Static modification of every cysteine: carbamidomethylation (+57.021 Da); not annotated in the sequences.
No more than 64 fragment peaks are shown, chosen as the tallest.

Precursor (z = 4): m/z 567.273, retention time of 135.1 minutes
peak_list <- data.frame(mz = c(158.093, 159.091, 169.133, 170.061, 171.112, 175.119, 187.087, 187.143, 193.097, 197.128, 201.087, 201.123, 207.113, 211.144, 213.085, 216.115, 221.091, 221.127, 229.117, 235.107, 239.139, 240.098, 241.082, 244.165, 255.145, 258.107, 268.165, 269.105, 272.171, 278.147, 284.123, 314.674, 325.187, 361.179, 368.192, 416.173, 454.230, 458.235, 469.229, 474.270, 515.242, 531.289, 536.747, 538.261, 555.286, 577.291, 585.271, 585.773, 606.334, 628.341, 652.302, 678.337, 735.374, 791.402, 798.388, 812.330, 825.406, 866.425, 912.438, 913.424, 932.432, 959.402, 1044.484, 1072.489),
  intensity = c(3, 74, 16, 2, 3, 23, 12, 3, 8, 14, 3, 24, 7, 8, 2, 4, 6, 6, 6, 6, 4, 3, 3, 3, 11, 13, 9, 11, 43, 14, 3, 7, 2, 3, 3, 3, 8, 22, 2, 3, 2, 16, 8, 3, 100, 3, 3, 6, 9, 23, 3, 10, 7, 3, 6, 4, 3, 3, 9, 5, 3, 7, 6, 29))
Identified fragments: 175.119 y1+ +R; 272.171 y2+ +P; 458.235 y4+ +GE; 555.286 y5+ +P; 278.147 y5++; 798.388 y7+ +GW; 269.105 b2+ +MH; 416.173 b3+ +F; 515.242 b4+ +V; 652.302 b5+ +H; 812.330 b6+ +C; 959.402 b7+ +F; 1072.489 b8+ +L; 536.747 b8++; 585.271 b9++ +P; 158.093 y1-NH3+; 255.145 y2-NH3+; 538.261 y5-NH3+; 1044.484 a8+; 169.133 PV-CO internal; 171.112 VA internal; 197.128 PV internal; 201.087 AE internal; 211.144 LP internal; 240.098 AEG-H2O internal; 258.107 AEG internal; 268.165 PVA internal; 284.123 PGE internal; 454.230 PVAEG internal; 159.091 W immonium
Top candidate: MHFVHCFLPVAEGWPGEPR
Conf.: high, 99%
Monoisotopic mass: 2265.0612 Da
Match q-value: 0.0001
Taxon: Mus musculus
Order not shown by the fragments: M1-H2, V10-E12, G13-W14, G16-E17

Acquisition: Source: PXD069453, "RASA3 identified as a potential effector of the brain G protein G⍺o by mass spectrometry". The sample comes from Mus musculus. Whole brain lysate pretreated with GDP or GTPγS; anti-Gαo or control IgG crosslinked-bead IP; short SDS-PAGE gel plug, in-gel trypsin digestion; nanoACQUITY UPLC C18, Q Exactive Plus DDA HCD. Proteolysis was carried out with trypsin. Instrument = Q Exactive Plus; fragmentation = HCD.